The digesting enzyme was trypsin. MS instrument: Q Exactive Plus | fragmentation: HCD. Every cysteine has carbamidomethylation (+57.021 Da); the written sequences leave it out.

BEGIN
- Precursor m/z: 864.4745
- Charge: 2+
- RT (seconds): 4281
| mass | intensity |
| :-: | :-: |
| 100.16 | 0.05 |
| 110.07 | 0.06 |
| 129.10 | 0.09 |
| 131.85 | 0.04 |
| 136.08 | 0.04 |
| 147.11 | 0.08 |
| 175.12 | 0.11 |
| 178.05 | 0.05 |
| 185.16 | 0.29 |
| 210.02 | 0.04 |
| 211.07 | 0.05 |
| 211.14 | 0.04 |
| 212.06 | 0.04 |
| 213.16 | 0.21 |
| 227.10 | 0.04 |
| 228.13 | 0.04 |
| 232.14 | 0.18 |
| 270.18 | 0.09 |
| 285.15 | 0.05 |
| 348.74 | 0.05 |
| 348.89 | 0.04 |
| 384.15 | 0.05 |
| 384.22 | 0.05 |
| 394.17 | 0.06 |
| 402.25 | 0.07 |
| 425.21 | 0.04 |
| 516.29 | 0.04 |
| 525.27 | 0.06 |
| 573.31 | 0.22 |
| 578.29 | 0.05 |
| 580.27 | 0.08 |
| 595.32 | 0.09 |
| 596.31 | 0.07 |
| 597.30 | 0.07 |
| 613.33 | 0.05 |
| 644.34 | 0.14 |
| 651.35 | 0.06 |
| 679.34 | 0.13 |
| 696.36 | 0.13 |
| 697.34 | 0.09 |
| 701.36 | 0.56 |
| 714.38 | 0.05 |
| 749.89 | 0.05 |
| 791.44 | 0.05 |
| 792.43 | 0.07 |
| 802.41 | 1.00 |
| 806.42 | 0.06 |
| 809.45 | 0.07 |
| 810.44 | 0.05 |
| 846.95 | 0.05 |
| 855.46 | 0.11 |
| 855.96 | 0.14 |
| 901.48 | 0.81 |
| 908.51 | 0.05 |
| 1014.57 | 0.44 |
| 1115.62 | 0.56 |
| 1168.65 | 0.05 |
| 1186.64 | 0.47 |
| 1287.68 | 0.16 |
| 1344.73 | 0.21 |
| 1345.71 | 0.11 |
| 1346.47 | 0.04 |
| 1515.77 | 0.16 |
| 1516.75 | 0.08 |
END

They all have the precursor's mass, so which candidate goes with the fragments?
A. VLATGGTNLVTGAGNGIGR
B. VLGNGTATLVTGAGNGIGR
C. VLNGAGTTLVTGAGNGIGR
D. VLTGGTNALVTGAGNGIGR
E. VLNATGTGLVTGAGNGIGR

B: VLGNGTATLVTGAGNGIGR. How many b and y ions does each candidate match? 13 for A, 20 for B, 17 for C, 13 for D and 13 for E.

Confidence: 99%
Identified fragments:
| m/z | ion |
|---|---|
| 175.12 | y(1) +R |
| 232.14 | y(2) +G |
| 402.25 | y(4) +GI |
| 516.29 | y(5) +N |
| 573.31 | y(6) +G |
| 644.34 | y(7) +A |
| 701.36 | y(8) +G |
| 802.41 | y(9) +T |
| 901.48 | y(10) +V |
| 1014.57 | y(11) +L |
| 1115.62 | y(12) +T |
| 1186.64 | y(13) +A |
| 1287.68 | y(14) +T |
| 1344.73 | y(15) +G |
| 1515.77 | y(17) +GN |
| 213.16 | b(2) +VL |
| 270.18 | b(3) +G |
| 384.22 | b(4) +N |
| 613.33 | b(7) +GTA |
| 714.38 | b(8) +T |
| 1168.65 | y(13)-H2O |
| 749.89 | y(17)-NH3++ |
| 806.42 | y(18)-NH3++ |
| 525.27 | b(6)-NH3 |
| 595.32 | b(7)-H2O |
| 596.31 | b(7)-NH3 |
| 696.36 | b(8)-H2O |
| 697.34 | b(8)-NH3 |
| 809.45 | b(9)-H2O |
| 810.44 | b(9)-NH3 |
| 908.51 | b(10)-H2O |
| 185.16 | a(2) |
| 855.46 | p-H2O++ |
| 855.96 | p-NH3++ |
| 228.13 | GIG internal |
| 285.15 | LGN internal |